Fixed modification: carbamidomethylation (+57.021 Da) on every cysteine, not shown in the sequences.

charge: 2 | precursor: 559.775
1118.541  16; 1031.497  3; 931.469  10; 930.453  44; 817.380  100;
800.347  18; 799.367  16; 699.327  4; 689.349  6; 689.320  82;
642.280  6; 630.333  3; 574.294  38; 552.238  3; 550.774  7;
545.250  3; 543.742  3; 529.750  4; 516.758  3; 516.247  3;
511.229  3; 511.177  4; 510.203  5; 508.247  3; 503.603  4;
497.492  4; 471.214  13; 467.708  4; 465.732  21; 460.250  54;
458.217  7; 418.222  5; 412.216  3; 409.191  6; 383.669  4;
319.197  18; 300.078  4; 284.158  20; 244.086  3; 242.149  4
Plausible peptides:
#1 STLQDNPSTR, confident
Share of listed intensity explained: 82%; Cleavages seen: 6 of 9; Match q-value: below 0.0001; Protein match: Large ribosomal subunit protein uL30 (rpmD, B8H4F2); Residues: 38-47; Taxon: Caulobacter vibrioides; Peptide ends: one end was not made by the enzyme; Stretches of unproven order: P7-R10
Fragment matches:
  242.149 internal LQ
  284.158 b3-H2O
  409.191 y7++
  412.216 b4-H2O
  460.250 y4
  465.732 y8++
  471.214 internal LQDN
  516.247 y9++
  545.250 b5
  550.774 p-H2O++
  574.294 y5
  642.280 b6-NH3
  689.320 y6
  799.367 y7-H2O
  800.347 y7-NH3
  817.380 y7
  930.453 y8
  1031.497 y9
  1118.541 p

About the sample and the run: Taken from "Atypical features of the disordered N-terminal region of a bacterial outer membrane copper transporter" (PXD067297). Sample source (organism): Caulobacter vibrioides NA1000. Recorded for this sample: strain: NA1000; medium: PYE. The protease here was trypsin. The instrument was timsTOF Pro.